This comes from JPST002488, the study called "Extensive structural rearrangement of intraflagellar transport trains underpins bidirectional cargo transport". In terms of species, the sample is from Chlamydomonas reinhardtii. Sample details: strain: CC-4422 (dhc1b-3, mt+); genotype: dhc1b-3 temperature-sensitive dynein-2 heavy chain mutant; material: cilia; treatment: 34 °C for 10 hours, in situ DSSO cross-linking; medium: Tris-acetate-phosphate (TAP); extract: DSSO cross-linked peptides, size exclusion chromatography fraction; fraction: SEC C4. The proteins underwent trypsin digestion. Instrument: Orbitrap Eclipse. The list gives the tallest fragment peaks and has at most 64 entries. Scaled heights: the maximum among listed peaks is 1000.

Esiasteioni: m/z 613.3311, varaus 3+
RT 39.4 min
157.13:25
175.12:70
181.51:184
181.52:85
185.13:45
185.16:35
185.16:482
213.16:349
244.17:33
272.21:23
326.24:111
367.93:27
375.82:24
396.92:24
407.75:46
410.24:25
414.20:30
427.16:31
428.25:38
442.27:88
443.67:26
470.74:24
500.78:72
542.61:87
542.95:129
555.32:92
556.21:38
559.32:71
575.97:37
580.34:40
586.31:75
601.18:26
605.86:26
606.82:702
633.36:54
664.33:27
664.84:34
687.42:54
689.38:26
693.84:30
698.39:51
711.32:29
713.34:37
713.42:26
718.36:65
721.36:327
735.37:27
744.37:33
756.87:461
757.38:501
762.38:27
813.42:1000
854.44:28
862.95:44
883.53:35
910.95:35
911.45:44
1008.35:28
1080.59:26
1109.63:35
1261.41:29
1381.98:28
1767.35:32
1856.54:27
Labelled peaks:
ion	m/z
y1	175.12
y7^2	407.75
y9^2	500.78
y11^2	606.82
y12^2	664.33
y13^2	721.36
y14^2	756.87
y15^2	813.42
y15^3	542.61
y16^2	862.95
b2	213.16
b3	326.24
y16-NH3^2	854.44
a2	185.16
internal-LA-CO	157.13
internal-LA	185.13
internal-LAND	414.20
y15^3 isotope	542.95
y12^2 isotope	664.84
y14^2 isotope	757.38
Top hit: LVLANDPDADRLAVAER
Reliability: 99%
Theoretical neutral mass: 1836.9694 Da; Matched intensity: 71%; Cleavages seen: 9 of 16; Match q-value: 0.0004; Species: Chlamydomonas reinhardtii; Residues the ladder does not order: P7-D8, A9-D10, R11-E16